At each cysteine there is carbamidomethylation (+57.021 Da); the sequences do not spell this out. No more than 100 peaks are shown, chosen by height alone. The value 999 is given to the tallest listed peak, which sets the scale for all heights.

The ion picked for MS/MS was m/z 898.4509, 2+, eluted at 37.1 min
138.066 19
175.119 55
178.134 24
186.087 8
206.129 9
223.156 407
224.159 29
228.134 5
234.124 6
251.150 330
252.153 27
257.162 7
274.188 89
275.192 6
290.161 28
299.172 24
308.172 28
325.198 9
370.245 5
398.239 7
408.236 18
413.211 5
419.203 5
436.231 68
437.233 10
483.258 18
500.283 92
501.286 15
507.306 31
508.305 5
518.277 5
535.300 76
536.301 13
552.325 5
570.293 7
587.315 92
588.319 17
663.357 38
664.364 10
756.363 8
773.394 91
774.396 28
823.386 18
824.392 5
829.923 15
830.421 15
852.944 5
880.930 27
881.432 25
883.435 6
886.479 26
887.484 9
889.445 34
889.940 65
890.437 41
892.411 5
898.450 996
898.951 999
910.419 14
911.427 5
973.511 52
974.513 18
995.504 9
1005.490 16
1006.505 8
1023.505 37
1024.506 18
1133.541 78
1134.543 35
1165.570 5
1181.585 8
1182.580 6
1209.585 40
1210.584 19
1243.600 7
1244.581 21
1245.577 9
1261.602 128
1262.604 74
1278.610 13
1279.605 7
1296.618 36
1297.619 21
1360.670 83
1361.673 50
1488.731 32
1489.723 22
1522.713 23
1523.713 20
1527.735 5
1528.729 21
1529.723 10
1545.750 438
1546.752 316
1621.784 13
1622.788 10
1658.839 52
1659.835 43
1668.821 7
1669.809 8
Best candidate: HIGQVQCSIWSPEVR
Estimated probability: 99%
Elemental formula: C78H122N24O23S | Theoretical neutral mass: 1794.8835 Da | Error: +2.1 ppm | Intensity explained: 97% | Protein: Aspartate--ammonia ligase (asnA, Q7NA83) | Position in protein: 309-323 | Precursor neutral mass: 1794.887 Da
Annotation:
175.119 y1+
274.188 y2+
500.283 y4+
587.315 y5+
773.394 y6+
886.479 y7+
973.511 y8+
1133.541 y9+
1261.602 y10+
1360.670 y11+
1488.731 y12+
1545.750 y13+
1658.839 y14+
829.923 y14++
251.150 b2+
308.172 b3+
436.231 b4+
535.300 b5+
663.357 b6+
823.386 b7+
910.419 b8+
1023.505 b9+
1209.585 b10+
1296.618 b11+
1522.713 b13+
1621.784 b14+
257.162 y2-NH3+
483.258 y4-NH3+
570.293 y5-NH3+
756.363 y6-NH3+
1243.600 y10-H2O+
1244.581 y10-NH3+
1527.735 y13-H2O+
1528.729 y13-NH3+
290.161 b3-H2O+
419.203 b4-NH3+
518.277 b5-NH3+
892.411 b8-H2O+
1005.490 b9-H2O+
1278.610 b11-H2O+
223.156 a2+
408.236 a4+
507.306 a5+
995.504 a9+
1181.585 a10+
889.445 p-H2O++
889.940 p-NH3++
898.450 p++
186.087 int(GQ)
228.134 int(QV)
299.172 int(IGQ)
398.239 int(IGQV)
413.211 int(GQVQ)
224.159 a2+ isotope
252.153 b2+ isotope
275.192 y2+ isotope
437.233 b4+ isotope
501.286 y4+ isotope
508.305 a5+ isotope
536.301 b5+ isotope
588.319 y5+ isotope
664.364 b6+ isotope
774.396 y6+ isotope
824.392 b7+ isotope
830.421 y14++ isotope
887.484 y7+ isotope
890.437 p-NH3++ isotope
898.951 p++ isotope
911.427 b8+ isotope
974.513 y8+ isotope
1006.505 b9-H2O+ isotope
1024.506 b9+ isotope
1134.543 y9+ isotope
1182.580 a10+ isotope
1210.584 b10+ isotope
1245.577 y10-NH3+ isotope
1262.604 y10+ isotope
1279.605 b11-H2O+ isotope
1297.619 b11+ isotope
1361.673 y11+ isotope
1489.723 y12+ isotope
1523.713 b13+ isotope
1529.723 y13-NH3+ isotope
1546.752 y13+ isotope
1622.788 b14+ isotope
1659.835 y14+ isotope

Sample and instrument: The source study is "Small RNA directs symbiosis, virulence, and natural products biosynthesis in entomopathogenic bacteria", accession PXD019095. This one is from Photorhabdus laumondii. Protease used: trypsin. Instrument used: Q Exactive.